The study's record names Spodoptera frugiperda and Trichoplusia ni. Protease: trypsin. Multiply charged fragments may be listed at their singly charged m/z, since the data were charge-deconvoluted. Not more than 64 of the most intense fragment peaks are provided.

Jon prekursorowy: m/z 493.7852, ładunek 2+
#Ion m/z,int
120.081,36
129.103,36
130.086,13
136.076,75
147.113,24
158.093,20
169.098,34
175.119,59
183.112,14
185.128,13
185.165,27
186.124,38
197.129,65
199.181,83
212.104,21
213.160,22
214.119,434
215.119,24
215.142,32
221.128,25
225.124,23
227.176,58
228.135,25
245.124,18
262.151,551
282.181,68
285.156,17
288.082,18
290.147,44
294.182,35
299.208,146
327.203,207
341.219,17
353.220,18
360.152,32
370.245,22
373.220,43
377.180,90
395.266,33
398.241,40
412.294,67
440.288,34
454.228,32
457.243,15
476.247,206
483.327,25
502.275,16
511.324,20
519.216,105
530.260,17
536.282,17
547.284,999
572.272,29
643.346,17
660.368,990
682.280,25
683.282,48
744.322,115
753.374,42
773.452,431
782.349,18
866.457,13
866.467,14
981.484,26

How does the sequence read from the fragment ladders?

The 2+ precursor ion, m/z 493.7852, has neutral mass 985.556 Da.

y fragments, read from the C-terminus, starting with one water and one proton (19.018):
y1 175.119: +156.101 = R
y2 262.151: +87.032 = S
y3 377.180: +115.029 = D
y4 476.247: +99.067 = V
y5 547.284: +71.037 = A
y6 660.368: +113.084 = L/I
y7 773.452: +113.084 = L/I
Intact peptide (MH+) less the final y ion: 213.11 = a gap consistent with G + R, or N + V

b series, reading in from the N-terminus, initial value a proton (1.007):
b(n) 214.119: +213.112 = a gap consistent with G + R, or N + V
b(n) 327.203: +113.084 = L/I
b(n) 440.288: +113.085 = L/I
b(n) 511.324: +71.036 = A

The steps fix <gap 213.112>LLAVDSR, where a mass stands for residues that they leave open. L = Leu or Ile.

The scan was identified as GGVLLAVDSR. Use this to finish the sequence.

Gap 213.112 -> GGV (213.111)
Whole peptide: calculated 985.556 Da, measured 985.556.

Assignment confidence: almost certain, 99%
Peak identities: y5 547.284, y6 660.368, y2 262.151, b3 214.119, y7 773.452, b4 327.203, y4 476.247, a4 299.208, y3 377.180, int(LL-CO) 199.181, a5 412.294, y1 175.119, int(LL) 227.176, a3 186.124, b5 440.288, y3-NH3 360.152, int(VL-CO) 185.165, a6 483.327, int(VL) 213.160, b6 511.324, y1-NH3 158.093, y2-NH3 245.124, y6-NH3 643.346, y5-NH3 530.260, int(LA) 185.128